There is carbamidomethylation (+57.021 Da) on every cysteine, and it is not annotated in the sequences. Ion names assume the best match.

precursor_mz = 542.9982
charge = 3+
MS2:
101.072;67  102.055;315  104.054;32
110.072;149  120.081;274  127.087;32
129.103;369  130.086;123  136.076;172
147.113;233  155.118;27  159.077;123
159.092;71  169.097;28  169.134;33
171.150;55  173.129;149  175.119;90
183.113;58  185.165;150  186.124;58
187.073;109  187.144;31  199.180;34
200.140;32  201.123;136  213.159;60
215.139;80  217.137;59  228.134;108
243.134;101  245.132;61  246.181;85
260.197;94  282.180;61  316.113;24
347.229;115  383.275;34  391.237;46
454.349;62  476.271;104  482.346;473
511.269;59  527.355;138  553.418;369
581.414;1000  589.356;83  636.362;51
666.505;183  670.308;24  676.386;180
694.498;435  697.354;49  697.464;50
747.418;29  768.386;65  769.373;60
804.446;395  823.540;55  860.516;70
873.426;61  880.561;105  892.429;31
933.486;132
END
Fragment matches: y1 +K 147.113 | y2 +V 246.181 | y3 +T 347.229 | y4 +E 476.271 | y5 +L 589.356 | y6 +S 676.386 | y7 +A 747.418 | y8 +G 804.446 | y9 +E 933.486 | b3 +RLI 383.275 | b4 +V 482.346 | b5 +V 581.414 | b6 +L 694.498 | b7 +E 823.540 | b8 +G 880.561 | y1-H2O 129.103 | y1-NH3 130.086 | b2-NH3++ 127.087 | a4 454.349 | a5 553.418 | a6 666.505 | int AS 159.077 | int SL-CO 173.129 | int SL-H2O 183.113 | int IV-CO 185.165 | int EG 187.073 | int SL 201.123 | int IV 213.159 | int LE-CO 215.139 | int LE 243.134 | E immonium 102.055
Putative peptide: RLIVVLEGASLETVK (high, 99%)
Modified residues: none
Theoretical neutral mass: 1625.9716 Da
Precursor mass error: +0.7 ppm
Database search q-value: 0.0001
From protein: Ribosomal RNA small subunit methyltransferase NEP1 (EMG1, Q92979)
Location: 42-56
Organism: Homo sapiens

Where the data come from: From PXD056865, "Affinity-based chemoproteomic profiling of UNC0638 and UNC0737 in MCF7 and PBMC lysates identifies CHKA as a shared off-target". Sample source (organism): Homo sapiens. The sample: strain: MCF7; material: whole cell lysate; extract: affinity pull-down on immobilised UNC0965 (biotinylated UNC0638). Proteins were digested with trypsin. Spectrometer: Q Exactive. The peak lists were processed by MaxQuant, which moves fragments of known charge to their 1+ m/z.